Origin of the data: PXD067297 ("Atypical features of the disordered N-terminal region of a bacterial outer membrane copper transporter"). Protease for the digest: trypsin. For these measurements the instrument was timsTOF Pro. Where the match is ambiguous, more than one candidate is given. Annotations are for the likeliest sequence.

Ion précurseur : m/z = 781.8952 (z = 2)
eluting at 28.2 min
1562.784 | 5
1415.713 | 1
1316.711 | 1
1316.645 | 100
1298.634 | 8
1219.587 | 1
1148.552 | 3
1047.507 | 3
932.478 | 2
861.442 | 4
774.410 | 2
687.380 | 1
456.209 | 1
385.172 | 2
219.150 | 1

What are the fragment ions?
687.380  y6
774.410  y7 +S
861.442  y8 +S
932.478  y9 +A
1047.507  y10 +D
1148.552  y11 +T
1219.587  y12 +A
1316.645  y13 +P
1415.713  y14 +V
1298.634  y13-H2O
219.150  a2
1562.784  precursor
385.172  PATD internal
456.209  PATDA internal

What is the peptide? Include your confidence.
FVPATDASSNEGLVR, secure